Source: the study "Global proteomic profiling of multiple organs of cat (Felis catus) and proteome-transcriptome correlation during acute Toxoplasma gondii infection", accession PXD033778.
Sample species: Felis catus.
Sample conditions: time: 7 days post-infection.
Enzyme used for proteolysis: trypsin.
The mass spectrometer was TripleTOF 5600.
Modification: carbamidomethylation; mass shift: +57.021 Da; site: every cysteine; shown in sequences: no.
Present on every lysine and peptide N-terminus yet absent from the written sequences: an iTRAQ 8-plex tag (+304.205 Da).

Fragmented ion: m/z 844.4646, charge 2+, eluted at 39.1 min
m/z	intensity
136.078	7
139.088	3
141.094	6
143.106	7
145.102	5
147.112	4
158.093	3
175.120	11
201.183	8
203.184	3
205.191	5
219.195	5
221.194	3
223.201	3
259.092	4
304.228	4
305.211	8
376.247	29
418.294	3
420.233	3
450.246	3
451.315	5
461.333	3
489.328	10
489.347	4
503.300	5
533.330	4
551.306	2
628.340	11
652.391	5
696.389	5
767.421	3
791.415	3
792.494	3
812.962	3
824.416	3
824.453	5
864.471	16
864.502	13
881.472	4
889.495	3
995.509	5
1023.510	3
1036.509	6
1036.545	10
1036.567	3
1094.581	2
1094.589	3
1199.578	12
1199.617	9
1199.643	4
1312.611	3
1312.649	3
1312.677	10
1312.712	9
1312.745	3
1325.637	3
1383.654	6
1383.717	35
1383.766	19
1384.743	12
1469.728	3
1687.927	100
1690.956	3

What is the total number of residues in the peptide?
Its length is 13 residues.

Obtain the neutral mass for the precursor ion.
(m/z − 1.00728) × 2 = 1686.915 Da.

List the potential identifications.
1. ALYGDTLVTGFAR: 0.99

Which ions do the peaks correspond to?
precursor at 1687.927, b1 at 376.247, y8 at 864.502, y1 at 175.120, y12 at 1312.677, b2 at 489.328, y10 at 1036.545, y11 at 1199.617, whole tag at 305.211, immonium Y at 136.078, b5 at 824.453, b3 at 652.391, a2 at 461.333, y1-NH3 at 158.093, y4 at 450.246
Probably co-isolated: DLYANNVLSGGTTMYPGIADR (3+), giving y6 at 628.340, b3 at 696.389, b4 at 767.421, b5 at 881.472, b6 at 995.509, b7 at 1094.581